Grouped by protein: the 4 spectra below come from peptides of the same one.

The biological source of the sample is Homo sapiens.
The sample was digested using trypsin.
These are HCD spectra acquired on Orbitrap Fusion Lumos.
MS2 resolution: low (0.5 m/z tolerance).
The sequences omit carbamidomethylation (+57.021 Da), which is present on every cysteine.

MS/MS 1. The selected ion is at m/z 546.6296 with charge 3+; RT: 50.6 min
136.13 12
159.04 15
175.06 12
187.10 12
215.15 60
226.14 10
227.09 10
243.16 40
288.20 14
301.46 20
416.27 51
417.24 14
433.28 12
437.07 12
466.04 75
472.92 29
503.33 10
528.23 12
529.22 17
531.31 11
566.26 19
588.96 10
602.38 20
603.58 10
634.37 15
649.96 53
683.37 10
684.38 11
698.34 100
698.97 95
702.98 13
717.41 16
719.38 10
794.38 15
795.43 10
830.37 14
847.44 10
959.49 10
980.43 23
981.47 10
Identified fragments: [(215.15, "a2"), (243.16, "b2"), (416.27, "y3"), (417.24, "y3 M+1"), (437.07, "b4"), (466.04, "y12^3+"), (531.31, "y4"), (566.26, "b5"), (602.38, "y5"), (603.58, "y5 M+1"), (649.96, "y11^2+"), (698.34, "y12^2+"), (717.41, "y6"), (830.37, "y7"), (959.49, "y8")]
Rank 1: IEPPEIELDADLRK [firm, 99%]

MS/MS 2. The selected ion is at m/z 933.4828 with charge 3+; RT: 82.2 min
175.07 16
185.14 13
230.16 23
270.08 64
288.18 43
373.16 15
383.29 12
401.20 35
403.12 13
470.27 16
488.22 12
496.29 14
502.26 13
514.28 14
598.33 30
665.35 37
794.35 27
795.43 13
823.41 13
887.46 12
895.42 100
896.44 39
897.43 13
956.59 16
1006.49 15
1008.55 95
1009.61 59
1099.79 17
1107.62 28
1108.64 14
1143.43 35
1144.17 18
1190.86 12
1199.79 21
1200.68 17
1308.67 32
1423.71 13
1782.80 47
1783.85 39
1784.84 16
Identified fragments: [(175.07, "y1"), (270.08, "b3-H2O"), (288.18, "b3"), (373.16, "a4"), (383.29, "b4-H2O"), (401.20, "b4"), (403.12, "y3"), (496.29, "b5-H2O"), (502.26, "y4"), (514.28, "b5"), (665.35, "y5"), (794.35, "y6"), (795.43, "y6 M+1"), (895.42, "y7"), (896.44, "y7 M+1"), (1006.49, "y18^2+"), (1008.55, "y8"), (1009.61, "y8 M+1"), (1099.79, "y19^2+"), (1107.62, "y9"), (1108.64, "y9 M+1"), (1143.43, "y20^2+"), (1199.79, "y21^2+"), (1308.67, "y12"), (1423.71, "y13"), (1782.80, "y16"), (1783.85, "y16 M+1")]
Rank 1: TSVILSWTKPDFDGGSVITEYVVER [firm, 99%]

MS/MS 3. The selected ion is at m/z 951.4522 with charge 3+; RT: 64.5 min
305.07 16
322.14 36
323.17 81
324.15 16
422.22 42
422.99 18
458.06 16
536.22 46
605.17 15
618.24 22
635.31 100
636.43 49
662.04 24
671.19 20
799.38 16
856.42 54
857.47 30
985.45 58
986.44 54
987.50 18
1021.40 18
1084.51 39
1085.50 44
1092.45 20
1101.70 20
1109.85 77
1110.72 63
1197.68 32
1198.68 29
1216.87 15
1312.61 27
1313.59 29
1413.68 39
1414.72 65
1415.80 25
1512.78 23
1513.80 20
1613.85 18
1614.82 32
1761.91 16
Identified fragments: [(305.07, "b3-H2O"), (322.14, "y2"), (323.17, "b3"), (422.22, "b4"), (536.22, "b5"), (618.24, "b6-NH3"), (635.31, "b6"), (636.43, "b6 M+1"), (662.04, "b12-H2O^2+"), (671.19, "b12^2+"), (799.38, "y6"), (856.42, "y7"), (857.47, "y7 M+1"), (985.45, "y8"), (1021.40, "b9"), (1084.51, "y9"), (1092.45, "b10"), (1109.85, "y19^2+"), (1197.68, "y10"), (1198.68, "y10 M+1"), (1312.61, "y11"), (1413.68, "y12"), (1512.78, "y13"), (1513.80, "y13 M+1"), (1613.85, "y14")]
Rank 1: ANHVNVPECAFTVTDLVEGGKYEFR [good, 90%]

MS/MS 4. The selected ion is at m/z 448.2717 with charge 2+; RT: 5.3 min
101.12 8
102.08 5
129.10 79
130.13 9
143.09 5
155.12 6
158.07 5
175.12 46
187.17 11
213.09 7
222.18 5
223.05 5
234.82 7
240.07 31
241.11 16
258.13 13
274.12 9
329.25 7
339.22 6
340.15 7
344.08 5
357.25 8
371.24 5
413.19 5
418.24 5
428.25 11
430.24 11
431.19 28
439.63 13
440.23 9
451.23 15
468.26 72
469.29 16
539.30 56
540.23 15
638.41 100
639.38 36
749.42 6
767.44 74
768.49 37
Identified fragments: [(101.12, "a1"), (158.07, "y1-NH3"), (175.12, "y1"), (234.82, "y4^2+"), (240.07, "b2-H2O"), (258.13, "b2"), (274.12, "y2"), (329.25, "a3"), (339.22, "b3-H2O"), (340.15, "b3-NH3"), (357.25, "b3"), (371.24, "y3"), (428.25, "b4"), (440.23, "precursor-NH3^2+"), (451.23, "y4-NH3"), (468.26, "y4"), (469.29, "y4 M+1"), (539.30, "y5"), (540.23, "y5 M+1"), (638.41, "y6"), (639.38, "y6 M+1"), (749.42, "y7-H2O"), (767.44, "y7"), (768.49, "y7 M+1")]
Rank 1: KEVAPPVR [firm, 99%]

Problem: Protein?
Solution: Titin (TTN, Q8WZ42).